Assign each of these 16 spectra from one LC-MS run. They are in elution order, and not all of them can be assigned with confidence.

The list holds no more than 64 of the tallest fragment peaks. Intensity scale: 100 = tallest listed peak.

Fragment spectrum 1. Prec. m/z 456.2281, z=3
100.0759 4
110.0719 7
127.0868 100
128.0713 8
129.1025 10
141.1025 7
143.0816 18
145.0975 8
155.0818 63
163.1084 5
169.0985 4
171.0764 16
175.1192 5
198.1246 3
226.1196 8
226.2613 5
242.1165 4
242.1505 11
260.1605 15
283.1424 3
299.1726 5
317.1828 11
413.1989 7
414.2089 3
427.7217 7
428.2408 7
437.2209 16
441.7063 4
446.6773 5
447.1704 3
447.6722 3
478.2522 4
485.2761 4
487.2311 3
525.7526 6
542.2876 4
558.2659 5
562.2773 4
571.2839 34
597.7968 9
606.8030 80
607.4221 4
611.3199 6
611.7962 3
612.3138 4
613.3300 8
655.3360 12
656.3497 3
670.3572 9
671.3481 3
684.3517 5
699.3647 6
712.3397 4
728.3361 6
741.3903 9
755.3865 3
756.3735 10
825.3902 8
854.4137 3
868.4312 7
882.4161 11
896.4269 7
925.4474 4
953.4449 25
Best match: GPAGERGSP[+15.9949]GPAGP[+15.9949]K, probability 0.75; else other, probability 0.25
Fragment matches: a2 (127.0868); y13 2+ (606.8030); b2 (155.0818); y12 2+ (571.2839); int(P[+15.9949]G-CO) (143.0816); int(P[+15.9949]G) (171.0764); y14 3+ (437.2209); y2 (260.1605); y7 (655.3360); y3 (317.1828); b10 (882.4161); y2-H2O (242.1505); y1-H2O (129.1025); y13-H2O 2+ (597.7968); b9 (825.3902); b3 (226.1196); b9 2+ (413.1989); int(PA-CO) (141.1025); b12 2+ (525.7526); y3-H2O (299.1726); int(PA) (169.0985); b10 2+ (441.7063); y12-H2O 2+ (562.2773); y5 (485.2761); y6 (542.2876); b8 (712.3397); y10 2+ (478.2522); b4 (283.1424); int(AGER) (414.2089); a3 (198.1246); a10 (854.4137)

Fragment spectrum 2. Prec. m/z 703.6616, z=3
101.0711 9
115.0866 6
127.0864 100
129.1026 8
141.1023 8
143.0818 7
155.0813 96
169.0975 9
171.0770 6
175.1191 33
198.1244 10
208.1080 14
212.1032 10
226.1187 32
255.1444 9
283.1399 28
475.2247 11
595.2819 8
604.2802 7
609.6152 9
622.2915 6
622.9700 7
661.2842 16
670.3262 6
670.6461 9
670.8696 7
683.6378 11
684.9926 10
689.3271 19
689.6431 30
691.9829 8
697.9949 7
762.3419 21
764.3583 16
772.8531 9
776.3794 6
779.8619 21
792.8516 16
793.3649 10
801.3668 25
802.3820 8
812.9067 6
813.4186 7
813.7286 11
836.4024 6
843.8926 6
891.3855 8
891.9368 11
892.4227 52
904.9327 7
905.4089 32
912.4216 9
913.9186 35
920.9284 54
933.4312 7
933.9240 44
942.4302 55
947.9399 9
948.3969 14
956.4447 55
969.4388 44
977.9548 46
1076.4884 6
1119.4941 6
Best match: GPAGPQGPRGDK[+43.0058]GETGEQGDR, probability 0.85; else other, probability 0.15
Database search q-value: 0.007
Fragment matches: a2 (127.0864); b2 (155.0813); y18 2+ (942.4302); y19 2+ (977.9548); y18-NH3 2+ (933.9240); y19-NH3 2+ (969.4388); y17 2+ (913.9186); y1 (175.1191); y17-NH3 2+ (905.4089); b3 (226.1187); b4 (283.1399); y15 2+ (801.3668); y7 (762.3419); y6 (661.2842); y15-NH3 2+ (792.8516); b3-H2O (208.1080); y9 (948.3969); y4 (475.2247); a3 (198.1244); int(PA) (169.0975); y14 2+ (772.8531); immonium Q (101.0711); a4 (255.1444); y8 (891.3855); int(PA-CO) (141.1023); p-NH3 3+ (697.9949); y5 (604.2802); y18-H2O 2+ (933.4312); y17-H2O 2+ (904.9327); y10 (1119.4941)

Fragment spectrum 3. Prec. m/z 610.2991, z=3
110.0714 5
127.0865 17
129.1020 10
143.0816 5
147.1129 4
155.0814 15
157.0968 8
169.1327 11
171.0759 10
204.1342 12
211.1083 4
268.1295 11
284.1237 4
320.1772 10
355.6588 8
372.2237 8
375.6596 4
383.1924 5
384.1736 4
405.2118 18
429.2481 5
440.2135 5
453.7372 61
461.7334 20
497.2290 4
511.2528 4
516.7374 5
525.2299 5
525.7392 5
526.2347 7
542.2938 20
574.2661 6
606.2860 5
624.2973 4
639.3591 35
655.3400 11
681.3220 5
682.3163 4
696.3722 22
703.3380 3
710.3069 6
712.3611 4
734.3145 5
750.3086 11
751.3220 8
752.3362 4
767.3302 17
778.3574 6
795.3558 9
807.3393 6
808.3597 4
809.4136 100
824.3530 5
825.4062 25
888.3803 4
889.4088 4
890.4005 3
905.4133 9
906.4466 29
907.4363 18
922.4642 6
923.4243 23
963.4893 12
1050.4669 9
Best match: VGP[+15.9949]P[+15.9949]GPSGNAGPP[+15.9949]GPP[+15.9949]GPAGK, probability 0.40; else VGP[+15.9949]P[+15.9949]GPSGNAGPPGP[+15.9949]P[+15.9949]GPAGK, probability 0.20; else VGPP[+15.9949]GP[+15.9949]SGNAGPP[+15.9949]GPP[+15.9949]GPAGK, probability 0.10; else other, probability 0.30
The peaks do not settle the modification site.
Fragment matches for the first candidate: y9 (809.4136); y10 2+ (453.7372); b11 (923.4243); y8 (696.3722); y6 (542.2938); y9 2+ (405.2118); int(GP-CO) (127.0865); int(GP) (155.0814); y11 (963.4893); y2 (204.1342); int(P[+15.9949]GP) (268.1295); y7 2+ (320.1772); int(GP[+15.9949]) (171.0759); a2 (129.1020); b11-H2O (905.4133); b9 (795.3558); y4 (372.2237); b2 (157.0968); b5 (440.2135); b4 (383.1924); int(GP[+15.9949]-CO) (143.0816); b8 (681.3220); int(P[+15.9949]P[+15.9949]GPSG) (525.2299); b7-H2O (606.2860); y5 (429.2481); int(PP[+15.9949]) (211.1083); int(GP[+15.9949]P[+15.9949]) (284.1237); y1 (147.1129); b7 (624.2973)

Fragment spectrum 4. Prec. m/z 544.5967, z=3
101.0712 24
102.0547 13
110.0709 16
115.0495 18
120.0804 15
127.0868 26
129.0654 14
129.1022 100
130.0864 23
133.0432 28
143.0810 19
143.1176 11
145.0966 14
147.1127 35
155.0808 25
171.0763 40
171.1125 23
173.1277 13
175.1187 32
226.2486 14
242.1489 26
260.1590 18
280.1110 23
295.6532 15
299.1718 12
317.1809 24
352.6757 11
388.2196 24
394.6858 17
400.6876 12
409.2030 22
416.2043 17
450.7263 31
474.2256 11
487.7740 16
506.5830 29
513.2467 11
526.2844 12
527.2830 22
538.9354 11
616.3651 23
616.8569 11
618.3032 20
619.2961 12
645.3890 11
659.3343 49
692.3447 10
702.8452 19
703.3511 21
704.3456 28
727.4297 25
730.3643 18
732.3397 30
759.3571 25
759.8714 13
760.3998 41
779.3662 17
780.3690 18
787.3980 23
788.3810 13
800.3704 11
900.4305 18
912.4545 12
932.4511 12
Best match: GGP[+15.9949]GSRGFP[+15.9949]GADGVAGP[+15.9949]K, probability 0.90
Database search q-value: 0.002
Fragment matches: y1-H2O (129.1022); y7 (659.3343); y1 (147.1127); y10 2+ (450.7263); b8 (732.3397); y16 3+ (506.5830); a8 (704.3456); y2-H2O (242.1489); y16 2+ (759.3571); y3 (317.1809); y4 (388.2196); y1-NH3 (130.0864); y9 (787.3980); y6-NH3 (527.2830); y15 2+ isotope (703.3511); y15 2+ (702.8452); y8 (730.3643); y10 (900.4305); b2 (115.0495); y2 (260.1590); y17-NH3 2+ (779.3662); immonium F (120.0804); y3-H2O (299.1718)

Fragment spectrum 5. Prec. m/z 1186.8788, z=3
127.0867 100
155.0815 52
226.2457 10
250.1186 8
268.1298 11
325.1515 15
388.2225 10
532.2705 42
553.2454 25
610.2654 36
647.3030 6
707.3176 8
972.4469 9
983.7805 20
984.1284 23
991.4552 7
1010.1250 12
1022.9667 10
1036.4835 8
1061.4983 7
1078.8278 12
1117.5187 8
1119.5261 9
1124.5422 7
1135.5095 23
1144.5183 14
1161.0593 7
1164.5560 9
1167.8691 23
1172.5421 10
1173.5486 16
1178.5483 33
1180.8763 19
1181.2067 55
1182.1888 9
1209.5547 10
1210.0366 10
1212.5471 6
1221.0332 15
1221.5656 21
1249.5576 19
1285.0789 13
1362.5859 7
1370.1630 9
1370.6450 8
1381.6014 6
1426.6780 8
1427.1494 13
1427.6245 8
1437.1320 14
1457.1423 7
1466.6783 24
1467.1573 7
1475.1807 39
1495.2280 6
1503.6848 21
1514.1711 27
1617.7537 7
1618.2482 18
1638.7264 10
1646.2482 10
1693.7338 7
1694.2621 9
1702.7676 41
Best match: GPP[+15.9949]GPMGPP[+15.9949]GLAGPP[+15.9949]GESGREGAP[+15.9949]GAEGSP[+15.9949]GRDGSP[+15.9949]GAK, probability 0.40; else other, probability 0.60
Fragment matches: a2 (127.0867); p-NH3 3+ (1181.2067); b2 (155.0815); y6 (532.2705); y37 2+ (1702.7676); y32 2+ (1475.1807); b7 (610.2654); b33 2+ (1514.1711); b6 (553.2454); y32-NH3 2+ (1466.6783); y38 3+ (1167.8691); y33 2+ (1503.6848); b27 2+ (1221.5656); p-H2O 3+ (1180.8763); y27 2+ (1249.5576); y35 2+ isotope (1618.2482); y26 2+ (1221.0332); b4 (325.1515); y28 2+ (1285.0789); b3 (268.1298); y4 (388.2225); y25 2+ (1172.5421); y36 2+ (1646.2482); y22 2+ (1022.9667); b21 2+ (972.4469); y37-NH3 2+ (1694.2621); y12 (1117.5187); b8 (707.3176); b3-H2O (250.1186); y31 2+ (1426.6780); b23 2+ (1036.4835); y35 2+ (1617.7537); b12 (1061.4983); y7 (647.3030); b27-H2O 2+ (1212.5471)

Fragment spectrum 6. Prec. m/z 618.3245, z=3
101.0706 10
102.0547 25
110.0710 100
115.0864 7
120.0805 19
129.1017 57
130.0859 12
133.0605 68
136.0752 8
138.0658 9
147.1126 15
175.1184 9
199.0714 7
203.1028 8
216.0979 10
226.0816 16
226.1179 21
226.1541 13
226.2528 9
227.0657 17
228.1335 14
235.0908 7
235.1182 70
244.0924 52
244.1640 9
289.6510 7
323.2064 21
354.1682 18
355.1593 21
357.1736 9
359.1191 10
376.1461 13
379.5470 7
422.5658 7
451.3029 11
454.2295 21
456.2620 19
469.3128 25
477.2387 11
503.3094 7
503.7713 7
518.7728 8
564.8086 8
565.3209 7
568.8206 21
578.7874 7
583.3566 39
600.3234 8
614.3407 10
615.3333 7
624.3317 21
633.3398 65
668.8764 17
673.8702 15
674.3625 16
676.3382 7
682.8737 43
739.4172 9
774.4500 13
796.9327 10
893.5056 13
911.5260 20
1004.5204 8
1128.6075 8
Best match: HPIKHQGLPQEVLNEN, probability 0.90
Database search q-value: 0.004
Peptide ends: one end was not made by the enzyme
Fragment matches: immonium H (110.0710); b2 (235.1182); y1 (133.0605); b11 2+ (633.3398); y2-H2O (244.0924); b12 2+ (682.8737); immonium E (102.0547); int(PQ) (226.1179); b10 2+ (568.8206); int(PQE) (355.1593); b11-H2O 2+ (624.3317); int(PQEV) (454.2295); b8 (911.5260); b8 2+ (456.2620); b12-NH3 2+ (674.3625); b12-H2O 2+ (673.8702); int(LN) (228.1335); b8-H2O (893.5056); y3 (376.1461); y3-NH3 (359.1191); immonium Q (101.0706); b13 2+ (739.4172); int(QEV) (357.1736)

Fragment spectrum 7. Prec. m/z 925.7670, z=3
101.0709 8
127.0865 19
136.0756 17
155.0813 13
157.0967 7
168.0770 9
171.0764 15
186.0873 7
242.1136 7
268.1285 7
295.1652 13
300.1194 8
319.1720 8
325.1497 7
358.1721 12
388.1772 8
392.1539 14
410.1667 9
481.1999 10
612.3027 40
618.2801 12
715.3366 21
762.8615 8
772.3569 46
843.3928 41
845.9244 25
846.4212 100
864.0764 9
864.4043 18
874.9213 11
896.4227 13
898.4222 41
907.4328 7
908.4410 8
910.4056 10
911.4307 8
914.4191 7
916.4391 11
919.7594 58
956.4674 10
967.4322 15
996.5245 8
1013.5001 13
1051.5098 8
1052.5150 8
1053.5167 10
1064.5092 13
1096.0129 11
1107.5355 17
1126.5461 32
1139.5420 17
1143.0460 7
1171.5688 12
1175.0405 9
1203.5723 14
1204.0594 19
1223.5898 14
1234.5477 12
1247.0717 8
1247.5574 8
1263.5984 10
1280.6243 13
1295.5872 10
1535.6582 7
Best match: QGPSGASGERGPP[+15.9949]GP[+15.9949]MGPP[+15.9949]GLAGPP[+15.9949]GESGR, probability 0.40; else QGPSGASGERGPP[+15.9949]GPM[+15.9949]GPP[+15.9949]GLAGPP[+15.9949]GESGR, probability 0.30; else other, probability 0.30
The peaks do not settle the modification site.
Fragment matches for the first candidate: p-H2O 3+ (919.7594); y8 (772.3569); y9 (843.3928); y13 2+ (612.3027); y12 (1126.5461); y7 (715.3366); int(GP-CO) (127.0865); y24 2+ (1139.5420); b11-NH3 (967.4322); int(P[+15.9949]G) (171.0764); y13 (1223.5898); y26 2+ (1203.5723); y14 (1280.6243); int(GP) (155.0813); y19 2+ (896.4227); y11 (1013.5001); b14-NH3 (1234.5477); y7 2+ (358.1721); y6 (618.2801); y23 2+ (1096.0129); y10 (956.4674); b20 2+ (910.4056); y14-NH3 (1263.5984); y28 2+ (1295.5872); b6-NH3 (481.1999); b2-H2O (168.0770); y25 2+ (1175.0405); b5-NH3 (410.1667); a1 (101.0709); int(P[+15.9949]GE) (300.1194); y16 2+ (762.8615); y3 (319.1720); y27 2+ (1247.0717); int(GPS) (242.1136); int(GPP[+15.9949]) (268.1285); int(GPP[+15.9949]G) (325.1497); b17-NH3 (1535.6582); b2 (186.0873)

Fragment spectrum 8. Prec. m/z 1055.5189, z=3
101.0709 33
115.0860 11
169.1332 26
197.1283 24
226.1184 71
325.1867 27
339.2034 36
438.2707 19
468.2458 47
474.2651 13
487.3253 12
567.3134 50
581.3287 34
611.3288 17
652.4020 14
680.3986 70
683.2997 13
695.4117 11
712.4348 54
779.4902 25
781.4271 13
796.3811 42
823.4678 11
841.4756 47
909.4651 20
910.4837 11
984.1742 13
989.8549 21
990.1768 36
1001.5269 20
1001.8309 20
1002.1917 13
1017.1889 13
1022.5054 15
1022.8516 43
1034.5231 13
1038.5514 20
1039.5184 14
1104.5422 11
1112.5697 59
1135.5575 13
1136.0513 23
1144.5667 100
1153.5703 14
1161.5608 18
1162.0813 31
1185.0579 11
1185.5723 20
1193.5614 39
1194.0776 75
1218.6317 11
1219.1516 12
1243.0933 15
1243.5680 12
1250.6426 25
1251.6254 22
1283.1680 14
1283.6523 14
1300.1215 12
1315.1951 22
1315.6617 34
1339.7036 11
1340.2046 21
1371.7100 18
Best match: VPQLEIVPNSAEERLHS[+79.9663]M[+15.9949]KEGIHAQQK, probability 0.60; else VPQLEIVPNS[+79.9663]AEERLHSM[+15.9949]KEGIHAQQK, probability 0.20; else other, probability 0.20
The peaks do not settle the modification site.
Fragment matches for the first candidate: y20-H3PO4 2+ (1144.5667); y21-H3PO4 2+ (1194.0776); b6 (680.3986); b5 (567.3134); int(PQLE) (468.2458); p-H3PO4 3+ (1022.8516); y20 2+ (1193.5614); int(PQL) (339.2034); int(PQLEI) (581.3287); immonium Q (101.0709); b3 (325.1867); a2 (169.1332); y22-H3PO4 2+ (1250.6426); b2 (197.1283); y9 (1038.5514); b4 (438.2707); y24-H3PO4 2+ (1371.7100); y5 (611.3288); y26 3+ (1022.5054); y21 2+ (1243.0933); a6 (652.4020); y7 (781.4271); y4 (474.2651); y8 (910.4837); y20-NH3 2+ (1185.0579)

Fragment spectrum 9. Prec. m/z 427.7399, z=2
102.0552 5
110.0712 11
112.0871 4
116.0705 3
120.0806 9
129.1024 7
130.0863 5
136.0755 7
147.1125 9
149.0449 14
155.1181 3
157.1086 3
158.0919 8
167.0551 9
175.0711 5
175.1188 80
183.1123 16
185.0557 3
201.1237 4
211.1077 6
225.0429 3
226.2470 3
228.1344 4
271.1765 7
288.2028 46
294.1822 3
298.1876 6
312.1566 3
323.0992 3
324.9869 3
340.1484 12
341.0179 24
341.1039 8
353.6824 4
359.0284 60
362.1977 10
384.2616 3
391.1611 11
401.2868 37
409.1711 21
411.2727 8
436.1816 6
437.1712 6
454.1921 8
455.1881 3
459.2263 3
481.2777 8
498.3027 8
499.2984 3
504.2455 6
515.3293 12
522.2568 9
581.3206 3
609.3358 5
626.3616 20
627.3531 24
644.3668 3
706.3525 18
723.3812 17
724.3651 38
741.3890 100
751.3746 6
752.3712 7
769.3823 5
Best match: no peptide assigned

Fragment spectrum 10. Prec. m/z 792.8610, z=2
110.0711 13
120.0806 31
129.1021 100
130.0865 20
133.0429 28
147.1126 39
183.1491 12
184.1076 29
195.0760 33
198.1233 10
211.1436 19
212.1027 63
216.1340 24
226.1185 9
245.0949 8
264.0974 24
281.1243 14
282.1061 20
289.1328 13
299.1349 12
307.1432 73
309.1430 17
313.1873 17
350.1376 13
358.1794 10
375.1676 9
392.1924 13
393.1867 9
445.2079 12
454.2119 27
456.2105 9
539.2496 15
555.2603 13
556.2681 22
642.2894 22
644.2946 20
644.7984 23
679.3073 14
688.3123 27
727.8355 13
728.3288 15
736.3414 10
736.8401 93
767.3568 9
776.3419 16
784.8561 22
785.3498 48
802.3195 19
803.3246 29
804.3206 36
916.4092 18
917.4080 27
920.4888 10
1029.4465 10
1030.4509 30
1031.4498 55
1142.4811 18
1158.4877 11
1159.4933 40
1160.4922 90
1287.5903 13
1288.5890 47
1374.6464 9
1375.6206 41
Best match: NPSKENLC[+57.0215]STFC[+57.0215]K, probability 0.99
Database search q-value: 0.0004
Peptide ends: one end was not made by the enzyme
Fragment matches: y1-H2O (129.1021); y2 (307.1432); b2 (212.1027); y1 (147.1126); b2-NH3 (195.0760); immonium F (120.0806); b9 (1030.4509); a2 (184.1076); immonium C(cam) (133.0429); y3 (454.2119); b5 (556.2681); y5 (642.2894); b3-NH3 (282.1061); y1-NH3 (130.0865); y6 (802.3195); int(PSK) (313.1873); b5-NH3 (539.2496); b3-H2O (281.1243); y4 (555.2603); y2-H2O (289.1328); b3 (299.1349); y9 (1158.4877); y8 (1029.4465)

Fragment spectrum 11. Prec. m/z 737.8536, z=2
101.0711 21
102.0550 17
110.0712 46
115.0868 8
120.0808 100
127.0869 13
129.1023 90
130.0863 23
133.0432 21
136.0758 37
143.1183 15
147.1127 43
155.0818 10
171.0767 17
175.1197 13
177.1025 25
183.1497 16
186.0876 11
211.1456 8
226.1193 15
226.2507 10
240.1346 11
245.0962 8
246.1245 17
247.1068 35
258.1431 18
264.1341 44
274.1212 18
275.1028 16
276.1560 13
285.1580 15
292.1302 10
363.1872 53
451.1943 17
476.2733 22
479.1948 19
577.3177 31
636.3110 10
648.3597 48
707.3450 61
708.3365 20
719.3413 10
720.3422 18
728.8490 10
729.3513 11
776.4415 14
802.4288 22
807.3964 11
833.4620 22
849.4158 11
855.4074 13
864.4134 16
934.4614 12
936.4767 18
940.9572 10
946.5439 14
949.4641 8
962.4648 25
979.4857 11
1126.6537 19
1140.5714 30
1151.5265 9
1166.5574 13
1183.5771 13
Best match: QYGFC[+57.0215]K[+43.0058]ATLSEK, probability 0.90
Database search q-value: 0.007
Fragment matches: immonium F (120.0808); y1-H2O (129.1023); y3 (363.1872); y6 (648.3597); a2 (264.1341); y1 (147.1127); immonium Y (136.0758); y5 (577.3177); y8-NH3 (962.4648); y1-NH3 (130.0863); y7-NH3 (802.4288); y4 (476.2733); immonium C(cam) (133.0432); a1 (101.0711); b4-NH3 (479.1948); y2-H2O (258.1431); b2-H2O (274.1212); immonium E (102.0550); b2-NH3 (275.1028); y10-NH3 (1166.5574); y2 (276.1560); y10 (1183.5771); y8 (979.4857); p-H2O 2+ isotope (729.3513); b2 (292.1302); p-H2O 2+ (728.8490)

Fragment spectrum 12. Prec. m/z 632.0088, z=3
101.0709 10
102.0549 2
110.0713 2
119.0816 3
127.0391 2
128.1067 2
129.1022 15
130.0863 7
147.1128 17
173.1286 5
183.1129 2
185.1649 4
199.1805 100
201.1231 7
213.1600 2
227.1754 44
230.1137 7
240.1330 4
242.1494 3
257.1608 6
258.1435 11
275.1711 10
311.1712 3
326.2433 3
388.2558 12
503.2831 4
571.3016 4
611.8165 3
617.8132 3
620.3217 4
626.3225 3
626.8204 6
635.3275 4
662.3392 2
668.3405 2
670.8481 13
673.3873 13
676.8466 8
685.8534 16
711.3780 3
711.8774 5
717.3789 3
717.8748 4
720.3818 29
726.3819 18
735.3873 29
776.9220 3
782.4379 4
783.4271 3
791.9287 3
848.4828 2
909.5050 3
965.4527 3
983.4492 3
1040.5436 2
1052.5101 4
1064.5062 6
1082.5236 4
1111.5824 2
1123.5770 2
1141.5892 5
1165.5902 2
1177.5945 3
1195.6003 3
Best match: TPKIEQLSNM[+15.9949]IVKSC[+57.0215]K selected as M+2, probability 0.70; else other, probability 0.30
Fragment matches: y1 (147.1128); b12 2+ (685.8534); y1-H2O (129.1022); immonium Q (101.0709); y1-NH3 (130.0863); y9-H2O (1064.5062); y9 (1082.5236); y5 2+ (311.1712); y10-H2O (1177.5945); y10 (1195.6003); y6-NH3 (717.3789); y11 2+ (662.3392); immonium E (102.0549)

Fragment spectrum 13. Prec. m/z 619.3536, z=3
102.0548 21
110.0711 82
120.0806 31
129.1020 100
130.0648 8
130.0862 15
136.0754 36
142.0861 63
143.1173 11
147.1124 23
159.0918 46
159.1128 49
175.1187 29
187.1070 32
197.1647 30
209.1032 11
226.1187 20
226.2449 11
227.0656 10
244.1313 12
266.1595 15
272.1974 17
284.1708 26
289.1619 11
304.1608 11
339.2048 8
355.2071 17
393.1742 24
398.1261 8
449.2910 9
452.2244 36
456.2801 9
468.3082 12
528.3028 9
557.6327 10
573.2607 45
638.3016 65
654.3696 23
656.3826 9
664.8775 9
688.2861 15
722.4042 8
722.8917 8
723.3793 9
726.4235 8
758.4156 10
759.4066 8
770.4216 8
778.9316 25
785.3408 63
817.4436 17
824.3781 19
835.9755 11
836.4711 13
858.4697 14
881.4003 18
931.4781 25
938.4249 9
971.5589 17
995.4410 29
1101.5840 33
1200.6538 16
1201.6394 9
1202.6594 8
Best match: K[+58.0055]ILDKVGINYWLAHK, probability 0.75; else other, probability 0.25
Fragment matches: y1-H2O (129.1020); immonium H (110.0711); b2-NH3 2+ (142.0861); a1 (159.1128); immonium W (159.0918); immonium Y (136.0754); y9 (1101.5840); y2 (284.1708); y13 2+ (778.9316); y7 (931.4781); y1 (147.1124); y5 (654.3696); y6 (817.4436); y3 (355.2071); a2 (272.1974); y10 (1200.6538); y2-H2O (266.1595); y1-NH3 (130.0862); y11 2+ (664.8775); int(LDKV) (456.2801); b4 (528.3028); b10 (1202.6594); y13-NH3 2+ (770.4216)

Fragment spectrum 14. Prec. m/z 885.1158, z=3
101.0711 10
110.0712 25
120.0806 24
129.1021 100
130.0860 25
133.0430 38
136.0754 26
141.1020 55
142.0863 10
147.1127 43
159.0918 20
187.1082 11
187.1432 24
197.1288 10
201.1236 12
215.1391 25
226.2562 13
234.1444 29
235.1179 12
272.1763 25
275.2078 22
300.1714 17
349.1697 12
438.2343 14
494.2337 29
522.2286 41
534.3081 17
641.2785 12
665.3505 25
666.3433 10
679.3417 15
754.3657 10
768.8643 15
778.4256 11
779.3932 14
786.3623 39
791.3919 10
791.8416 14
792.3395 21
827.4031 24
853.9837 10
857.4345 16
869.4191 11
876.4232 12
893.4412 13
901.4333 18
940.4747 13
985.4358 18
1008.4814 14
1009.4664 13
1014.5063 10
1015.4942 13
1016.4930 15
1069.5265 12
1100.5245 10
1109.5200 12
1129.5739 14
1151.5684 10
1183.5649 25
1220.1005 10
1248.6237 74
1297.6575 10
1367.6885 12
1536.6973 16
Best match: ITVDDKHYQK[+58.0055]ALNEINQFYQK, probability 0.70; else other, probability 0.30
Fragment matches: y1-H2O (129.1021); y1 (147.1127); immonium Y (136.0754); y1-NH3 (130.0860); b2 (215.1391); immonium H (110.0712); y9 (1183.5649); a2 (187.1432); immonium F (120.0806); y6 (827.4031); b14 2+ (857.4345); b11 2+ (679.3417); y3 (438.2343); y7 (940.4747); y8 (1069.5265); y11 (1367.6885); b2-H2O (197.1288); b9 (1100.5245); y19 2+ (1220.1005); b7-H2O (791.3919); immonium Q (101.0711)

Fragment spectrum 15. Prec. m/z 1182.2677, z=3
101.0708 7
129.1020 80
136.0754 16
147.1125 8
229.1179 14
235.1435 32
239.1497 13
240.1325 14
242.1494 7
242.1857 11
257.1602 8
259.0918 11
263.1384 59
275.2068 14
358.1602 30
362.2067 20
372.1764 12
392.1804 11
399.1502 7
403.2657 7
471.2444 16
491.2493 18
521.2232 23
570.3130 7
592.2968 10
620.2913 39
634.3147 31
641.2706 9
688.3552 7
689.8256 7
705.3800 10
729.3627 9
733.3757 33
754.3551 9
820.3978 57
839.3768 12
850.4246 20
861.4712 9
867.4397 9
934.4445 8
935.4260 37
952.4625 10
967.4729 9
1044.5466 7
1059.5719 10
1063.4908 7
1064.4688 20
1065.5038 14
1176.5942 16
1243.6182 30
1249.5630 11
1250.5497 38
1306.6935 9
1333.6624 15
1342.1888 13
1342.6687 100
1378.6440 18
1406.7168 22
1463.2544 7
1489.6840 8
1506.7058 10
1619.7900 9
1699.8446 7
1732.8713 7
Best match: VYVEELKPTPEGDLEILLQKWEN[+0.9840]GEC[+57.0215]AQKK, probability 0.98
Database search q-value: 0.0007
Fragment matches: y1-H2O (129.1020); b2 (263.1384); y7 (820.3978); b5 (620.2913); y10 (1250.5497); y8 (935.4260); b6 (733.3757); a2 (235.1435); y21 2+ (1243.6182); int(VEE) (358.1602); int(YVEE) (521.2232); y24 2+ (1406.7168); b3 (362.2067); y9 (1064.4688); b15 2+ (850.4246); y11 (1378.6440); b4 (491.2493); immonium Y (136.0754); p-NH3 3+ (1176.5942); int(VEEL) (471.2444); y23-H2O 2+ (1333.6624); int(VE) (229.1179); y2 (275.2068); int(EEL) (372.1764); int(EE) (259.0918); int(LK) (242.1857); int(YVE) (392.1804); a5 (592.2968); y12 (1506.7058); b9 (1059.5719); a6 (705.3800); y13 (1619.7900); b13 2+ (729.3627); b7 (861.4712); int(QK) (257.1602); y1 (147.1125); y12-NH3 (1489.6840); y25 2+ (1463.2544); b15 (1699.8446); int(PEGD) (399.1502); immonium Q (101.0708); int(LQ) (242.1494); y11 2+ (689.8256); y3 (403.2657); y14 (1732.8713); y17 2+ (1044.5466)

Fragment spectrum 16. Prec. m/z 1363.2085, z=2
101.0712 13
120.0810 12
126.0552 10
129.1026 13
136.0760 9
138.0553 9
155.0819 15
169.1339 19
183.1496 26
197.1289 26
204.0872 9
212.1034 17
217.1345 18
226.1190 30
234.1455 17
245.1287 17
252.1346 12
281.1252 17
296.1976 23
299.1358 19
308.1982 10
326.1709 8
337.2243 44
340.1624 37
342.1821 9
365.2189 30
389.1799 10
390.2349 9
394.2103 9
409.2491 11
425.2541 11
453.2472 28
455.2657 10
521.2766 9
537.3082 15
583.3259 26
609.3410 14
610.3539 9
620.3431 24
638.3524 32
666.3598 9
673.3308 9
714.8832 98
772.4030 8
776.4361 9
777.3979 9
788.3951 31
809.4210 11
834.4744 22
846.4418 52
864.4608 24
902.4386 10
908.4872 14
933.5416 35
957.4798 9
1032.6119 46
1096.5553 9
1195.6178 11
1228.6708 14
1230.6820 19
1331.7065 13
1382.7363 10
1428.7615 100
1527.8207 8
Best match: no confident match

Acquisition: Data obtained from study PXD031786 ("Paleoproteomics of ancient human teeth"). Sample from Homo sapiens. Experimental condition: material: ancient tooth. The proteins had been digested by trypsin. Source instrument: Orbitrap Exploris 480.